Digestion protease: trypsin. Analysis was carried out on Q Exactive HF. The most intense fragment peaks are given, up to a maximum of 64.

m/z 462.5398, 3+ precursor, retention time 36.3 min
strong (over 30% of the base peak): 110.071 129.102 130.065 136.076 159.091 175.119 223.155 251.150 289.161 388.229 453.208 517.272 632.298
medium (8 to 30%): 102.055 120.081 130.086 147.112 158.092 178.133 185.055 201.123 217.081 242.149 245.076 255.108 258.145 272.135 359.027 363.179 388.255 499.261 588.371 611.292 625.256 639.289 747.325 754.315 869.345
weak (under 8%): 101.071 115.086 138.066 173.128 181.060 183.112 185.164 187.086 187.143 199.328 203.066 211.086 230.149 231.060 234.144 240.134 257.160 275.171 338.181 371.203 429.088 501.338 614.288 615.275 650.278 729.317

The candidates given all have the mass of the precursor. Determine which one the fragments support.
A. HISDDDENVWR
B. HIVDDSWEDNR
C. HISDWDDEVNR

C, sequence HISDWDDEVNR. Counting the matched b and y ions gives 4 for A, 3 for B and 12 for C.

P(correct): 99%
Peak annotations: 223.155 (a2+); 632.298 (y5+); 388.229 (y3+); 251.150 (b2+); 517.272 (y4+); 453.208 (b4+); 110.071 (imm H); 159.091 (imm W); 289.161 (y2+); 175.119 (y1+); 611.292 (a5+); 272.135 (y2-NH3+); 747.325 (y6+); 499.261 (y4-H2O+); 754.315 (b6+); 102.055 (imm E); 869.345 (b7+); 639.289 (b5+); 245.076 (internal DE); 201.123 (internal IS); 158.092 (y1-NH3+); 217.081 (internal DE-CO); 185.055 (internal SD-H2O); 371.203 (y3-NH3+); 338.181 (b3+); 173.128 (internal IS-CO); 729.317 (y6-H2O+); 615.275 (y5-NH3+); 231.060 (internal DD); 614.288 (y5-H2O+); 183.112 (internal IS-H2O); 203.066 (internal SD)